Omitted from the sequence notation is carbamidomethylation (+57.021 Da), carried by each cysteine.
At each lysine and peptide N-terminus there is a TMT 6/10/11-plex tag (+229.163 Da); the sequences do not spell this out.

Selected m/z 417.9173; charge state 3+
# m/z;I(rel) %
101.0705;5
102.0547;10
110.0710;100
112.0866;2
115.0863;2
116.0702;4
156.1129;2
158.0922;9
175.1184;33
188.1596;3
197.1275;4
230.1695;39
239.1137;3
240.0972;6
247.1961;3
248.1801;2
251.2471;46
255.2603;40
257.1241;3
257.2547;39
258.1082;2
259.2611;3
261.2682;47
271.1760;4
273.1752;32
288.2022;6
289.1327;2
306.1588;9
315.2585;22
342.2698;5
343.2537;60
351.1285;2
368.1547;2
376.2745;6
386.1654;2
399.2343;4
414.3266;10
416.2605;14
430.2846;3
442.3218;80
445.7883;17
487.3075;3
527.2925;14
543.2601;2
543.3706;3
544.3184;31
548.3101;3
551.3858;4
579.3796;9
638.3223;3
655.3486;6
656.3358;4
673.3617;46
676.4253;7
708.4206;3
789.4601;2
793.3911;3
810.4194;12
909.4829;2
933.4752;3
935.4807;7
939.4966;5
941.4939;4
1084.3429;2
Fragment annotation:
ion	m/z
immonium Q	101.0705
immonium E	102.0547
immonium H	110.0710
immonium R-NH3	112.0866
y1-NH3	158.0922
y1	175.1184
intact tag	230.1695
int EQ-H2O	240.0972
int QQ	257.1241
int EQ	258.1082
y2-NH3	271.1760
y2	288.2022
a1	315.2585
b1	343.2537
int EQQ-H2O	368.1547
int EQQ	386.1654
y3-NH3	399.2343
a2	414.3266
y3	416.2605
b2	442.3218
y4-NH3	527.2925
y4	544.3184
a3	551.3858
b3	579.3796
y5-H2O	655.3486
y5-NH3	656.3358
y5	673.3617
b4	708.4206
y6-NH3	793.3911
y6	810.4194
y7	909.4829
Possible peptides:
  IVHEQQIR (confident, 99%)
Mods: only the fixed ones | Formula: C52[13C]4H95N16[15N]O15 | Precursor mass error: +0.2 ppm | Backbone bonds with an ion: 7 of 7 | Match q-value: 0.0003 | Protein: Dynein heavy chain 2, cytosolic (MGAL_10B083527, A0A8B6GVD5) | Position in protein: 316-323 | Order not shown by the fragments: none

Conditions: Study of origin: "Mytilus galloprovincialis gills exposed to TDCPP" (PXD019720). The sample originates from Mytilus galloprovincialis. Sample conditions: run type: fraction series; material: gills; mixed conditions: control, solvent control (acetone) and TDCPP 10 µg/L at 7 and 28 days; extract: high pH reversed-phase peptide fraction; fraction: fraction 4. The peptides come from proteins digested with trypsin. Tandem mass spectra were obtained on LTQ Orbitrap Elite.